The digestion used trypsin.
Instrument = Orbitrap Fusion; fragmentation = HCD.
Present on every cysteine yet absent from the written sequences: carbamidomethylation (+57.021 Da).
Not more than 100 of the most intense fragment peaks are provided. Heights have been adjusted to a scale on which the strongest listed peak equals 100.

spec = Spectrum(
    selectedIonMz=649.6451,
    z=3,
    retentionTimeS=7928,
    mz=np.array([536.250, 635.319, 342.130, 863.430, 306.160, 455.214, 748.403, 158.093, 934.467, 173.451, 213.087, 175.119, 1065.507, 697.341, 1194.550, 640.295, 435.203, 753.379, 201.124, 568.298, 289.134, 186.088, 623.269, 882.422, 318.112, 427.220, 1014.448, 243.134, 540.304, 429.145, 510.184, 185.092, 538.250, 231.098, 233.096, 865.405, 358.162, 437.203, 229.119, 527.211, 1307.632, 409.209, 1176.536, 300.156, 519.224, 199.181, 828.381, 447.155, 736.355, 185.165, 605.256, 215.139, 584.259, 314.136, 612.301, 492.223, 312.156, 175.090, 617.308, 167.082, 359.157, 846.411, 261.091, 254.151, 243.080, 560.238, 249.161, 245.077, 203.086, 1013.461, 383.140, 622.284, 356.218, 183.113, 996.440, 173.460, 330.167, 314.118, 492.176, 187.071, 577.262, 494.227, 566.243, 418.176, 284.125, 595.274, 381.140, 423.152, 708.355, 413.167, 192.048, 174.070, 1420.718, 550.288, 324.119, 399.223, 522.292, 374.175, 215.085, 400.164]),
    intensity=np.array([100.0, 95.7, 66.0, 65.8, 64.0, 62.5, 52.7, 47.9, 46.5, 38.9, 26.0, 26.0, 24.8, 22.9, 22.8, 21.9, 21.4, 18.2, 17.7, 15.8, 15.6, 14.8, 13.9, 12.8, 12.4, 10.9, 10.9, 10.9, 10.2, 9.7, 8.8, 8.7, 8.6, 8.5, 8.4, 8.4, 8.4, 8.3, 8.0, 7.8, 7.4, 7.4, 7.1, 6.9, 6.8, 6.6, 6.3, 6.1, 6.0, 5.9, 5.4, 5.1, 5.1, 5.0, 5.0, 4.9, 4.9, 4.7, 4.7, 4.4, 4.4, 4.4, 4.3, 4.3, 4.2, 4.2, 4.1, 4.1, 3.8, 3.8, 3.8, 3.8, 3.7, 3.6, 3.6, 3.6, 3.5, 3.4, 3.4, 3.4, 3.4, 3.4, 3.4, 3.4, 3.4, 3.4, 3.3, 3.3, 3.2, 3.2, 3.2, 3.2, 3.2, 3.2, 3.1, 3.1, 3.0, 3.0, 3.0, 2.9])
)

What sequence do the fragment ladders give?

The uncharged mass of the precursor at m/z 649.6451 (3+) is 1945.913 Da.

For the y series, read from the C-terminus and start from water plus a proton (19.018):
y1 175.119: +156.101 = R
y2 306.160: +131.041 = M
y3 435.203: +129.043 = E
y4 536.250: +101.047 = T
y5 635.319: +99.069 = V
y6 748.403: +113.084 = L/I
y7 863.430: +115.027 = D
y8 934.467: +71.037 = A
y9 1065.507: +131.040 = M
y10 1194.550: +129.043 = E
y11 1307.632: +113.082 = L/I
y12 1420.718: +113.086 = L/I
From the last y ion up to MH+: 526.20 = a gap, not read here

Reading the b ions from the N-terminus, with a proton (1.007) as the start:
b2 186.088: +185.081 = maybe A + N, or G + Q; order not shown
b 527.211: +341.123 = a gap, not read here
b 640.295: +113.084 = L/I
b 753.379: +113.084 = L/I
b 882.422: +129.043 = E
b 1013.461: +131.039 = M

Sequence with mass gaps: {185.081}{341.123}LLEMADLVTEMR. L is written for L/I.

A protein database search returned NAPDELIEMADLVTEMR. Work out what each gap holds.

Gap 185.081 -> NA (185.080)
Gap 341.123 -> PDE (341.122)
Its calculated mass is 1945.913 Da, and the precursor gives 1945.913.

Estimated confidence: 0.99
What each peak is: 158.09 a2; 175.09 MA-CO internal; 175.12 y1; 183.11 VT-H2O internal; 185.09 PD-CO internal; 186.09 b2; 187.07 AD internal; 201.12 VT internal; 203.09 MA internal; 213.09 PD internal; 215.14 EL-CO internal; 229.12 DL internal; 231.10 TE internal; 233.10 EM-CO internal; 243.08 EM-H2O internal; 243.13 EL internal; 245.08 DE internal; 261.09 EM internal; 284.13 APD internal; 289.13 y2-NH3; 300.16 ADL internal; 306.16 y2; 312.16 VTE-H2O internal; 318.11 MAD internal; 324.12 PDE-H2O internal; 330.17 VTE internal; 342.13 PDE internal; 356.22 ELI internal; 358.16 DEL internal; 374.18 IEM internal; 381.14 b4-NH3; 399.22 ADLV internal; 413.17 APDE internal; 418.18 y3-NH3; 435.20 y3; 447.16 EMAD internal; 455.21 PDEL internal; 510.18 b5-NH3; 519.22 y4-NH3; 527.21 b5; 536.25 y4; 568.30 PDELI internal; 612.30 a6; 617.31 y5-H2O; 622.28 b6-H2O; 623.27 b6-NH3; 635.32 y5; 640.30 b6; 697.34 PDELIE internal; 736.36 b7-NH3; 748.40 y6; 753.38 b7; 846.41 y7-NH3; 863.43 y7; 882.42 b8; 934.47 y8; 996.44 b9-NH3; 1013.46 b9; 1065.51 y9; 1176.54 y10-H2O; 1194.55 y10; 1307.63 y11; 1420.72 y12